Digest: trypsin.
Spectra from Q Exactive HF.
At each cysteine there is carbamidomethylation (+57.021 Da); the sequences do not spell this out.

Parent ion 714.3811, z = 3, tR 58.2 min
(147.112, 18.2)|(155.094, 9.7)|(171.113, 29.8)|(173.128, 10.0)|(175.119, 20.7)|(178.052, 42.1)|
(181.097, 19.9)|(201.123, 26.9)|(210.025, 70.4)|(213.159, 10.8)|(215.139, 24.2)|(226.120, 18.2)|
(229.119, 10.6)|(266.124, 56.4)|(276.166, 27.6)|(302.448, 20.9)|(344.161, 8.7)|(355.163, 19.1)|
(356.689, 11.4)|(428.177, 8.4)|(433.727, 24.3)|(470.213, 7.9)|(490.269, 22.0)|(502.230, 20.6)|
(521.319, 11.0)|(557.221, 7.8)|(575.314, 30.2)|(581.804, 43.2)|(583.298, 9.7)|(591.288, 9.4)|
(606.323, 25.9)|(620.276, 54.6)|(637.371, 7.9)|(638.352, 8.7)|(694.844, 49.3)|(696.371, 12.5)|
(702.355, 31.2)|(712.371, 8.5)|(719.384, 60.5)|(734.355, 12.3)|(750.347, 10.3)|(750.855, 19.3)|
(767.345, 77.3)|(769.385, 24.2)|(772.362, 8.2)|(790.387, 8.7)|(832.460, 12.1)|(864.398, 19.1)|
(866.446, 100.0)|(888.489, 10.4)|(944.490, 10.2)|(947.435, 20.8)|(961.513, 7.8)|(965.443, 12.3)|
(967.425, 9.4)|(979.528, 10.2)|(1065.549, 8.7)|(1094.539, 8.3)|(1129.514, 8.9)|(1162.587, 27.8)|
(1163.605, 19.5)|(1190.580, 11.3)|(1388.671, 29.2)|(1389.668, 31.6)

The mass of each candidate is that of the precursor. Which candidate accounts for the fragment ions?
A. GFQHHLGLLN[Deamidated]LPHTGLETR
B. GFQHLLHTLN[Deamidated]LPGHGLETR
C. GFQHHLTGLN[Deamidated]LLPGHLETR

Answer: B
Matching the b and y ions to the spectrum gives 4 for A, 15 for B and 5 for C.

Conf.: secure
Assignments: 175.119 is y1 | 276.166 is y2 | 356.689 is y6 2+ | 433.727 is y8 2+ | 470.213 is b4 | 490.269 is y9 2+ | 575.314 is y5 | 581.804 is b10 2+ | 583.298 is b5 | 591.288 is int(PGHGLE) | 638.352 is b11 2+ | 712.371 is y6 | 769.385 is y7 | 866.446 is y8 | 961.513 is y9-H2O | 979.528 is y9 | 1162.587 is b10